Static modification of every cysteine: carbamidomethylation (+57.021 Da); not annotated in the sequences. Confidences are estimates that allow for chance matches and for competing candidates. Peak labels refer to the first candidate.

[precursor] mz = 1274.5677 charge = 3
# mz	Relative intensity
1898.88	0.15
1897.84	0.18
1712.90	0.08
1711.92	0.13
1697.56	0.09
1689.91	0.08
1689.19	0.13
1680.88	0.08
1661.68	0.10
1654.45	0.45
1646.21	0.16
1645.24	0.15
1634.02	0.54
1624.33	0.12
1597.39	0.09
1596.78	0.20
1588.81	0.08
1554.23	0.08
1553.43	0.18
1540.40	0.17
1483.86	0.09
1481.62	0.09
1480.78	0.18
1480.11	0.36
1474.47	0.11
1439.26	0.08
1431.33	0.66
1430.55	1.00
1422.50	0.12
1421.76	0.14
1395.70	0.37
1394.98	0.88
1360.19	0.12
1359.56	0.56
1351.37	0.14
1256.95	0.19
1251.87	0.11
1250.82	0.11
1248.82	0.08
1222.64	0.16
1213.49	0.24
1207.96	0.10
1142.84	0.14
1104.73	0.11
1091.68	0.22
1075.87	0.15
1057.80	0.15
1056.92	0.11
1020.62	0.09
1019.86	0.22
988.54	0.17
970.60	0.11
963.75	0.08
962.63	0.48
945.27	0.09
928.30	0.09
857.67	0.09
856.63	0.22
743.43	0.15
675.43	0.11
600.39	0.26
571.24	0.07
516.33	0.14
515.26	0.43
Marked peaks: 515.26 is y4; 516.33 is y4 M+1; 743.43 is y6; 856.63 is y7; 857.67 is y7 M+1; 962.63 is b8; 963.75 is b8 M+1; 1056.92 is y9; 1104.73 is b10; 1142.84 is y21++; 1222.64 is y22++; 1250.82 is y11; 1359.56 is y24++; 1394.98 is y25++; 1421.76 is y26-H2O++; 1430.55 is y26++; 1480.11 is y27++; 1483.86 is b27++; 1540.40 is b28++; 1596.78 is b29++; 1634.02 is y29++; 1654.45 is b30++; 1897.84 is b17; 1898.88 is b17 M+1
Putative peptide: AIENQCFVAACNCTGSNPDN(deam)EFAGHSLIIDPWGR [45%]; else AIENQCFVAACNCTGSN(deam)PDNEFAGHSLIIDPWGR [35%]

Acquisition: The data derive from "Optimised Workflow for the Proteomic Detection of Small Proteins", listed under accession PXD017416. The sample is from Bacillus subtilis subsp. subtilis str. 168. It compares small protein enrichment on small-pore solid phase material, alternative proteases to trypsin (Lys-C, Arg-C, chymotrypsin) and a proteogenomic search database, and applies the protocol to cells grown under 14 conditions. Sample conditions: strain: 168 trp+; material: cells; extract: trypsin digest; method: LTQ Orbitrap Elite, CID. The proteins underwent trypsin digestion. Ion dissociation was performed by CID. Fragment masses are of low resolution, good to about 0.5 m/z.